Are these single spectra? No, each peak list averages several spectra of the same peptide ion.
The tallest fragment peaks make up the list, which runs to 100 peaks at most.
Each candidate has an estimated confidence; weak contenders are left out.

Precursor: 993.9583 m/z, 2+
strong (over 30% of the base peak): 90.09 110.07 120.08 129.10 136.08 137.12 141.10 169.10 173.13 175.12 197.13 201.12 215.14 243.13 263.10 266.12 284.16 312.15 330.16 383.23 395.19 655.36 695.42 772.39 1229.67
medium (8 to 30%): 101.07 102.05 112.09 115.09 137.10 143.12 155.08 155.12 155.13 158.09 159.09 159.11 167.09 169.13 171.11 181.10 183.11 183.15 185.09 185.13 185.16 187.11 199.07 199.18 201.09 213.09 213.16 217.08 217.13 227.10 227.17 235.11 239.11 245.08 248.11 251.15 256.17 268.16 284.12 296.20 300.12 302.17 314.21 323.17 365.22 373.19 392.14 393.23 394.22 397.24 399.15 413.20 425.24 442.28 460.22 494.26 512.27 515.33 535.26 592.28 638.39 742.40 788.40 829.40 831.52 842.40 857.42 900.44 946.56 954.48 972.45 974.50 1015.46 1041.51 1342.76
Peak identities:
* 175.12 = y1
* 1015.46 = y8
* 842.40 = y13++
* 460.22 = b4
* 857.42 = b7
* 972.45 = b8
* 158.09 = y1-NH3
* 102.05 = imm(E)
* 110.07 = imm(H)
* 112.09 = imm(R-NH3)
* 120.08 = imm(F)
* 136.08 = imm(Y)
* 159.09 = imm(W)
Ranked matches:
1. TSDRLHFDEAWYGYAR: 90%
Calculated monoisotopic mass: 1985.9020 Da; Source protein: Biodegradative arginine decarboxylase (adiA, P28629); Protein positions: 340-355; Organism: Escherichia coli

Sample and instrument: Sample source (organism): Escherichia coli. Fragment ions were generated by HCD.